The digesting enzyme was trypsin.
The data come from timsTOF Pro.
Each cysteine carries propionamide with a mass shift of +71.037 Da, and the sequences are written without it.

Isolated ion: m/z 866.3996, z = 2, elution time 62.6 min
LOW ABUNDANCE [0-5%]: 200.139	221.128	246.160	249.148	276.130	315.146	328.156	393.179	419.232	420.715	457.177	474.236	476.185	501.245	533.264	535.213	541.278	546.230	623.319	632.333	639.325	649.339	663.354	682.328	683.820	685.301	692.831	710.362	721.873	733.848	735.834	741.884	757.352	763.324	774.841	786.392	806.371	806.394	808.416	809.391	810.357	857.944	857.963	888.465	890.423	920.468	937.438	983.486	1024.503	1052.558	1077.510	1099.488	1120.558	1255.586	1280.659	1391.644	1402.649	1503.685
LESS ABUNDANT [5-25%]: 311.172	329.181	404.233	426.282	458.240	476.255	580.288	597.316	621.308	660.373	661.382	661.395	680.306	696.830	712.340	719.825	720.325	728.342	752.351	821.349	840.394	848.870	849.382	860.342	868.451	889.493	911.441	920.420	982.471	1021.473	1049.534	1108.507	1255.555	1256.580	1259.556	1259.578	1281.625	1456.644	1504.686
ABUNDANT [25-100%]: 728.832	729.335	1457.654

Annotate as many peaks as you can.
y4 = 597.32 | y5 = 712.34 | y6 = 840.39 | y7 = 911.44 | y8 = 982.47 | y11²⁺ = 680.31 | y12 = 1456.64 | y12²⁺ = 728.83 | b2 = 276.13 | b4 = 474.24 | b7 = 821.35 | y4-NH3 = 580.29 | y12-CH4SO²⁺ = 696.83 | y12-H2O²⁺ = 719.83 | y12-NH3²⁺ = 720.33 | b7-CH4SO = 757.35 | y12²⁺ iso1 = 729.34 | y12 iso1 = 1457.65

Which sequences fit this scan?
FQPTEM[+15.9949]AAQDFFQR
ID confidence: confident
Other contenders: -

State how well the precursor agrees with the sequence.
Calculated m/z 866.3934 implies an error of +7.2 ppm.

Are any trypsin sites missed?
No missed cleavages.